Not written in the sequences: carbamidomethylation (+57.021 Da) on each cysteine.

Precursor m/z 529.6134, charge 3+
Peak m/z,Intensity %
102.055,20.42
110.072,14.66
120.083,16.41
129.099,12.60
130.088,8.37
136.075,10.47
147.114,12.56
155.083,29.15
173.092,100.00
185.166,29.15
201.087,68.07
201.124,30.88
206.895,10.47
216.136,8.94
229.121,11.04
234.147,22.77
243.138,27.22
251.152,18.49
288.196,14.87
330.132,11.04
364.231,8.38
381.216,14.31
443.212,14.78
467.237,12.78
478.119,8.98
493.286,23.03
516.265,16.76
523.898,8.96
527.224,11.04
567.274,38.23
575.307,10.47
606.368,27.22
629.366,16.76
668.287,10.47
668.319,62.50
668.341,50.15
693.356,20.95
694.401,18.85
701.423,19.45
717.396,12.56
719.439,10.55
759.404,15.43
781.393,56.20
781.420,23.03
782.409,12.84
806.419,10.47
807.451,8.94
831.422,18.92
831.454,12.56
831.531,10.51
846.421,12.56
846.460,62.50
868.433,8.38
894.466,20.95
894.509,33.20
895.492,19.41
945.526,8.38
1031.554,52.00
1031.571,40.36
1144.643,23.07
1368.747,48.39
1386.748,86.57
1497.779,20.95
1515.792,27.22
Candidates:
#1 AEELIHLITGEFSK	0.99
PTMs: none
Chemical formula: C72H115N17O23
Matched intensity: 55%
Cleavages seen: 12 of 13
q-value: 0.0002
Neutral mass: 1585.818 Da
Order not shown by the fragments: G10-E11
Annotated peaks:
- 102.055: imm(E)
- 110.072: imm(H)
- 120.083: imm(F)
- 130.088: y1-NH3
- 147.114: y1
- 173.092: a2
- 201.087: b2
- 216.136: y2-H2O
- 234.147: y2
- 251.152: internal IH
- 330.132: b3
- 381.216: y3
- 443.212: b4
- 567.274: y5
- 629.366: y11++
- 668.319: y6
- 668.341: b12-H2O++
- 693.356: b6
- 781.420: y7
- 894.509: y8
- 1031.554: y9
- 1144.643: y10
- 1368.747: y12-H2O
- 1386.748: y12
- 1497.779: y13-H2O
- 1515.792: y13

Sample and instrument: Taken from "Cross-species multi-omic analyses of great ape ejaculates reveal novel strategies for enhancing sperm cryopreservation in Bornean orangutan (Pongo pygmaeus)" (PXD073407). Species in the dataset: Pan troglodytes and Pongo pygmaeus. The sample: material: sperm cells. The protease here was trypsin. The instrument used was Orbitrap Fusion.